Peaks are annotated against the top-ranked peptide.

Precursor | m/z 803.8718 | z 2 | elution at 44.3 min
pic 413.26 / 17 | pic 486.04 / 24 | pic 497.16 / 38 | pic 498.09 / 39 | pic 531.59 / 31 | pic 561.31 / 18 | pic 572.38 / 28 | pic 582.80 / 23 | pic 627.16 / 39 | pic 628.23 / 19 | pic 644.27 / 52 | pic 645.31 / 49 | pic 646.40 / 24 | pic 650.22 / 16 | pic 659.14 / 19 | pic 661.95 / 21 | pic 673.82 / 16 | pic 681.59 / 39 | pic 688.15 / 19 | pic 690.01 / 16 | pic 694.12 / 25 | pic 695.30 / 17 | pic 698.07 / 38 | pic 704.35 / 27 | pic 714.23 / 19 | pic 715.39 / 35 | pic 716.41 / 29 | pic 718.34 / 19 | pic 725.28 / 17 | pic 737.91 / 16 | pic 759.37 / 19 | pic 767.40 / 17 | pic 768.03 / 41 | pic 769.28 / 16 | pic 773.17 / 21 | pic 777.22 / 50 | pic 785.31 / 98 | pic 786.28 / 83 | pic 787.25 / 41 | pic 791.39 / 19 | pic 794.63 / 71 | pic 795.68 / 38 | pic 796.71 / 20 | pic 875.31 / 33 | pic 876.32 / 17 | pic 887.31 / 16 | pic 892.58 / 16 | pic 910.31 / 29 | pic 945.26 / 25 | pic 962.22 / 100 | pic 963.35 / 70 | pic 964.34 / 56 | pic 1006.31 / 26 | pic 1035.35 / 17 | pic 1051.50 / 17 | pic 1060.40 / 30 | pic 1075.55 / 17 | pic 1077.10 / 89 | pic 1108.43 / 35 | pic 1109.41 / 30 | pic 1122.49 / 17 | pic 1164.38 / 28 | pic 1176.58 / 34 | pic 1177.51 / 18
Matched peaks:
m/z 644.27: y_6
m/z 714.23: b_7-H2O
m/z 715.39: y_7
m/z 794.63: parent-H2O(2+)
m/z 875.31: y_8
m/z 876.32: y_8 iso1
m/z 945.26: b_9-H2O or y_9-NH3
m/z 962.22: y_9
m/z 1060.40: b_10
m/z 1075.55: y_10
m/z 1176.58: y_11
m/z 1177.51: y_11 iso1
Best hit: N[Deamidated]SDITISC[Carbamidomethyl]APVGESR
Match confidence: 0.90
Competing matches: none close
Elemental formula: C64H107N19O27S | Intensity explained: 22% | Bond coverage: 7 of 14 | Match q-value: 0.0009

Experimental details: Protease used: trypsin. Fragmentation type: CID. Expect fragment mass errors of up to 0.5 m/z.